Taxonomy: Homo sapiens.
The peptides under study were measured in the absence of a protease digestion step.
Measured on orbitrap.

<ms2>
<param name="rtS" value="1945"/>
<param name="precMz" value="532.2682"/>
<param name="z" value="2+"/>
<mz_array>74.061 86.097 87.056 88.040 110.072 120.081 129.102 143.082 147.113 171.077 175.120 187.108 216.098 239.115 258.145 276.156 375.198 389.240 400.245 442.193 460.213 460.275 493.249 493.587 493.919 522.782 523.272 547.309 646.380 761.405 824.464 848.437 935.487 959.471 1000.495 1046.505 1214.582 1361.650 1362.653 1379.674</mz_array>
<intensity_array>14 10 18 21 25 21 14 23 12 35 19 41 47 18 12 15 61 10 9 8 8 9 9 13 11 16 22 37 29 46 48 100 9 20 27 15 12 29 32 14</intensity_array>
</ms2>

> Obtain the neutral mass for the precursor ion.
It comes to 1062.522 Da, via (m/z − 1.00728) × 2.

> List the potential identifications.
NTSDVSAIEK
How sure: 99%
Next best: none close

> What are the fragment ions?
74.061 immonium T
86.097 immonium L/I
87.056 a1
88.040 immonium D
129.102 y1-H2O
147.113 y1
216.098 b2
258.145 y2-H2O
276.156 y2
389.240 y3
460.275 y4
547.309 y5
646.380 y6
761.405 y7
848.437 y8

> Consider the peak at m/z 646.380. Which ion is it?
The signal at m/z 646.380 corresponds to y6, namely the last 6 residues (VSAIEK), charge 1+.

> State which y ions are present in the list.
y1, y2, y3, y4, y5, y6, y7 and y8.

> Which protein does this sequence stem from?
Hexokinase-1 (HK1, P19367), residues 335 to 344.